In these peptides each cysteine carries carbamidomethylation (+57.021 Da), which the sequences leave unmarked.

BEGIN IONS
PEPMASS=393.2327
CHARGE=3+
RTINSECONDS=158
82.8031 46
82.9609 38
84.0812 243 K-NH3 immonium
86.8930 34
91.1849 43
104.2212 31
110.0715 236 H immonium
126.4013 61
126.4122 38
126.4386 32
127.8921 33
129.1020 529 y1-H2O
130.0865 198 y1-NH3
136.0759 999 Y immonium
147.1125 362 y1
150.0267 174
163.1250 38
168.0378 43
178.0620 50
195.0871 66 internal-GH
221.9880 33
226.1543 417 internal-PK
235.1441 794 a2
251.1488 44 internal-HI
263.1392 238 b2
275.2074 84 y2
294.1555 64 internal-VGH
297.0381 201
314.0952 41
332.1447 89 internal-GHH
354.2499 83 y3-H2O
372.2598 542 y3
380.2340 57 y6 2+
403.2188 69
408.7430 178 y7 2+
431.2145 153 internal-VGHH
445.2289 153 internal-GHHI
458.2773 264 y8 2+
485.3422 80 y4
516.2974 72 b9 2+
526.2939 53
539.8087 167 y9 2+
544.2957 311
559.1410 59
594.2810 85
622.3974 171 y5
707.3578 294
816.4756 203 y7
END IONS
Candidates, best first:
1. VYVGHHIPKK: 0.99
Molecular formula: C56H88N16O12; Error: -0.4 ppm; Explained intensity: 78%; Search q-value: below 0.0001; Protein: Polyadenylate-binding protein (SMACR_03445, A0A8S8ZXM2); Protein positions: 219-228; Protein's organism: Sordaria macrospora; Observed mass: 1176.676 Da; Order not shown by the fragments: none

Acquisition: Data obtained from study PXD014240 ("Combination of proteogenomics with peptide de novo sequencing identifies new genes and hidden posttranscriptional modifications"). The sample under study is from Sordaria macrospora. Enzyme used for proteolysis: trypsin.